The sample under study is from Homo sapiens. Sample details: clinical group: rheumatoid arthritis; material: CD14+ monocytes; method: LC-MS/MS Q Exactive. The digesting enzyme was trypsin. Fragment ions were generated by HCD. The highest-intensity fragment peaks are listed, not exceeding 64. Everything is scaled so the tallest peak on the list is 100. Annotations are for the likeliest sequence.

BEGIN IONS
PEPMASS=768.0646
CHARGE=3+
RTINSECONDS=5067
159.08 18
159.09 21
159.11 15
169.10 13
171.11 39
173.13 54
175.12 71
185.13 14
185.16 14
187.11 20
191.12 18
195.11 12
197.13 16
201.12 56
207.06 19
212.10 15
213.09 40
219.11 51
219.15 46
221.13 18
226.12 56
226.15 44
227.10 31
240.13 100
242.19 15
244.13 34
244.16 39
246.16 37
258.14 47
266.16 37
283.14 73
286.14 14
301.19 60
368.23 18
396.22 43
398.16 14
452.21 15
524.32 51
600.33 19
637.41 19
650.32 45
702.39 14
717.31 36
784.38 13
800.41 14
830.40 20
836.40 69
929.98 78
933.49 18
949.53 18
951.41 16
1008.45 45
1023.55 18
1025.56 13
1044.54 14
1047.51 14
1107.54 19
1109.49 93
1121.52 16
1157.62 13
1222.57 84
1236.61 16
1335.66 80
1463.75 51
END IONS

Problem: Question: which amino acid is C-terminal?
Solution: The residue is arginine (R).

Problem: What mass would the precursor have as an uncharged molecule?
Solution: Applying (m/z − 1.00728) × 3 yields 2301.172 Da.

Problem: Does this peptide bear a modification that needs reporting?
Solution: Negative.

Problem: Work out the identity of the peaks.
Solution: y1+ at 175.12, y2+ at 246.16, y5+ at 650.32, y6+ at 836.40, y7+ at 951.41, y8+ at 1008.45, y9+ at 1109.49, y10+ at 1222.57, y11+ at 1335.66, y12+ at 1463.75, y16++ at 929.98, b2+ at 159.08, b3+ at 258.14, y20-NH3++ at 1107.54, b3-H2O+ at 240.13, internal-SV-CO at 159.11, internal-SV-H2O at 169.10, internal-VA at 171.11, internal-SV at 187.11, internal-DP at 213.09, internal-LK at 242.19, internal-PGQ at 283.14, internal-VAD at 286.14, internal-PGQL at 396.22, internal-DPGQ at 398.16, internal-PGQLK at 524.32, Imm-W at 159.09

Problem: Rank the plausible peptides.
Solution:
#1 ASVADPGQLKILTGDWFQEAR 99%

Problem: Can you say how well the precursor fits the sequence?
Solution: m/z calculated: 768.0657. Resulting error: -1.5 ppm.

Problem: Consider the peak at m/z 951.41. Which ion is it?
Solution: The peak at m/z 951.41 is y7+: the last 7 residues (DWFQEAR), charge 1+.

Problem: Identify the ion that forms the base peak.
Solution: Peak at m/z 240.13, assigned b3-H2O+: the first 3 residues (ASV), charge 1+ after loss of water.

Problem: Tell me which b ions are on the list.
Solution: b2 and b3.